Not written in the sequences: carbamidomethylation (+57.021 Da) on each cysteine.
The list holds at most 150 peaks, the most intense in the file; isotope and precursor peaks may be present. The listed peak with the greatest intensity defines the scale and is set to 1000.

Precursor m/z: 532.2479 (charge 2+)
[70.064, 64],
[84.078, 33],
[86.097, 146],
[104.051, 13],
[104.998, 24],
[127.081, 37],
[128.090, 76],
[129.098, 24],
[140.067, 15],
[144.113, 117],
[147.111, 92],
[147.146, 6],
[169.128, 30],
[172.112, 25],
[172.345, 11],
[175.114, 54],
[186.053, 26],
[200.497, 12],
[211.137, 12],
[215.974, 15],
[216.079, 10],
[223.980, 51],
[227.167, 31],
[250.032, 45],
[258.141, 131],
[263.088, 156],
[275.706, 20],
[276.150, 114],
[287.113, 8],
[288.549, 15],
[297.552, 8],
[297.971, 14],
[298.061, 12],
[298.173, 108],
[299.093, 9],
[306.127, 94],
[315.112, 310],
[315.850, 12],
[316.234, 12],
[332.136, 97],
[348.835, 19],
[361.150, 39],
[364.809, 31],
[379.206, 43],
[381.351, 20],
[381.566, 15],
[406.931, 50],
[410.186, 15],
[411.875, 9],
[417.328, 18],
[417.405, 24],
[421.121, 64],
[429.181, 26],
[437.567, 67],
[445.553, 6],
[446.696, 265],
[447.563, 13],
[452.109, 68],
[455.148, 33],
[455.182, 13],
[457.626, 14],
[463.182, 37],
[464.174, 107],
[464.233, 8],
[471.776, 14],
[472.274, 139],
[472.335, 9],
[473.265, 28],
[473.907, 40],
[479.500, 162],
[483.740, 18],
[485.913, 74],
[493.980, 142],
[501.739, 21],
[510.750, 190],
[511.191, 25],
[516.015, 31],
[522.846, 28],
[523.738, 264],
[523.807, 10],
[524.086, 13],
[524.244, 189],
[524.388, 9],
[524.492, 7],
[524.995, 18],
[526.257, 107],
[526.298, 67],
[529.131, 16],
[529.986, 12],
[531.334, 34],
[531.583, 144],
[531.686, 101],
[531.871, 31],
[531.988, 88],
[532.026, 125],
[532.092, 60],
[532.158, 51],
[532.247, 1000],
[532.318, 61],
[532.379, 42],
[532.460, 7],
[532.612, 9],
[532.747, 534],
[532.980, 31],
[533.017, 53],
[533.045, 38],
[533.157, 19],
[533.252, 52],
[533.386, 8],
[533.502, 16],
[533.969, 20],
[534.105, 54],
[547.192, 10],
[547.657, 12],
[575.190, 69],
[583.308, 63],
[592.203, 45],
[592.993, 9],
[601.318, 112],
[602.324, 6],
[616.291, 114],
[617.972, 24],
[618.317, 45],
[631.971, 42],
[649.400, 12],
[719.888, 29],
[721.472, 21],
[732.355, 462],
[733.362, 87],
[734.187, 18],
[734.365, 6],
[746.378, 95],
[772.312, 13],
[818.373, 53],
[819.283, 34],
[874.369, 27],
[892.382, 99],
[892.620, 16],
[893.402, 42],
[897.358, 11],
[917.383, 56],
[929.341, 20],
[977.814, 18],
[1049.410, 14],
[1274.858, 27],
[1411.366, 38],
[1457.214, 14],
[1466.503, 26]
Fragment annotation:
mz,ion
70.064,Imm-P
104.051,Imm-M
144.113,a1
147.111,y1
258.141,y2-H2O
276.150,y2
315.112,b2-NH3
332.136,b2
421.121,internal CME
446.696,y7++
463.182,b3
472.274,y4
523.738,precursor-NH3++
524.244,precursor-NH3++ isotope
532.247,precursor++
575.190,b4-NH3
583.308,y5-H2O
601.318,y5
602.324,y5 isotope
732.355,y6
733.362,y6 isotope
734.365,y6 2nd isotope
874.369,y7-H2O
892.382,y7
917.383,b7
ID: K[Carbamyl]CMEPVEK
Assignment confidence: very likely
Other contenders: none
Chemical formula: C43H74N12O15S2
Monoisotopic mass: 1062.4838 Da
Mass error: -2.4 ppm
Share of listed intensity explained: 43%
Neutral mass: 1062.481 Da
Stretches of unproven order: P5-V6

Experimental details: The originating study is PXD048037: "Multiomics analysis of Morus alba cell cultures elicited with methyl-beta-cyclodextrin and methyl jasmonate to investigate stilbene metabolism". Organism: Morus alba. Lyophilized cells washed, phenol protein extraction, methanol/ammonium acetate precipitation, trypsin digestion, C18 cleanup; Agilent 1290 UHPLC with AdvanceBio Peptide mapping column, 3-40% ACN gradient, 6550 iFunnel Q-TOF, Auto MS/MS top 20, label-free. The sample: material: suspension culture cells; extract: total protein, phenol extraction, tryptic digest. The protease used was trypsin. The mass spectrometer used was 6550 iFunnel Q-TOF LC/MS, with CID as the fragmentation method.